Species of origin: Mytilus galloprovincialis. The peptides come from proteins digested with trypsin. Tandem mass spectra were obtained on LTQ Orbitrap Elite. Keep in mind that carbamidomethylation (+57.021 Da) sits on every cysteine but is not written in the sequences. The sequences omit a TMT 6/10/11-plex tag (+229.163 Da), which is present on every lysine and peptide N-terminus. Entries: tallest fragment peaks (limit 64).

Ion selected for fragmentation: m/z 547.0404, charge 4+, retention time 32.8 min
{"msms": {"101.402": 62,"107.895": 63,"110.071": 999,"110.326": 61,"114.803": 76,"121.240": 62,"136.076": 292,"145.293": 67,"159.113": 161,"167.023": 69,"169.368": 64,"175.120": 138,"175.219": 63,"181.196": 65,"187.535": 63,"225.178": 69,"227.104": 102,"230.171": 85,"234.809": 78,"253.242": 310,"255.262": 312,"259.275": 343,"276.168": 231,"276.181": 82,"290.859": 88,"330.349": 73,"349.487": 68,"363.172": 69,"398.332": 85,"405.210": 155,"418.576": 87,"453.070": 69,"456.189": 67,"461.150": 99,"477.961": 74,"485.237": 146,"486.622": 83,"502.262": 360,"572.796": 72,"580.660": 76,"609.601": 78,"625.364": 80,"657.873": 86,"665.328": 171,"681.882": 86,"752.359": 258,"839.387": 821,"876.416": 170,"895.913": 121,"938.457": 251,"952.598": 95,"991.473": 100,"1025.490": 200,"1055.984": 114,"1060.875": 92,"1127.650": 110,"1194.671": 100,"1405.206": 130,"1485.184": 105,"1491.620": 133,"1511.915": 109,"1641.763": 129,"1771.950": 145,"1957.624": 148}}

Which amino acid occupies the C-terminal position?
Arginine, R.

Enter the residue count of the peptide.
Number of residues: 15.

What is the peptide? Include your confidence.
KHSPDHSVSSYPETR, probability 0.99

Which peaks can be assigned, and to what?
110.07: imm H, 136.08: imm Y, 175.12: y1, 227.10: internal PE, 230.17: tag ion, 276.17: y2, 405.21: y3, 485.24: y4-NH3, 502.26: y4, 665.33: y5, 752.36: y6, 839.39: y7, 938.46: y8, 1025.49: y9

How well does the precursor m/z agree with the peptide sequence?
Error in ppm: -0.2 (calculated m/z 547.0405).

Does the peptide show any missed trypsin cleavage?
1 skipped, after K1.